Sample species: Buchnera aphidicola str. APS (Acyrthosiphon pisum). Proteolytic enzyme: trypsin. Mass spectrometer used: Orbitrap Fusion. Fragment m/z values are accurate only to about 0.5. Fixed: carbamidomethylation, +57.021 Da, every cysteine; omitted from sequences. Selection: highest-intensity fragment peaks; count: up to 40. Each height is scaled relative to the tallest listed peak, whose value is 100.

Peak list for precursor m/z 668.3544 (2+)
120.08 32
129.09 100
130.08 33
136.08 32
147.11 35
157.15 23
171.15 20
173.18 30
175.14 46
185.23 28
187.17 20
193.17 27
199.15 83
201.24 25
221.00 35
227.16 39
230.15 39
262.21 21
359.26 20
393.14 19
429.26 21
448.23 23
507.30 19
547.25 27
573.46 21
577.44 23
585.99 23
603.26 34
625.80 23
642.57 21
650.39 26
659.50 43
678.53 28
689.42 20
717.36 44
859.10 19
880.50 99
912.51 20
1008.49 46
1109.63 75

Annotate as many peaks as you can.
y1 (175.14) | y5 (603.26) | y6 (717.36) | y6(2+) (359.26) | y7 (880.50) | y8 (1008.49) | y9 (1109.63) | b2 (227.16) | y1-H2O (157.15) | a2 (199.15) | precursor-H2O(2+) (659.50) | imm(Y) (136.08)

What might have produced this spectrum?
LITQYNSINNR (prob. 0.99)

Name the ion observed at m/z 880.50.
The signal at m/z 880.50 is annotated y7: the last 7 residues (YNSINNR), charge 1+.

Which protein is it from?
DNA mismatch repair protein MutL (mutL, P57633), residues 196 to 206.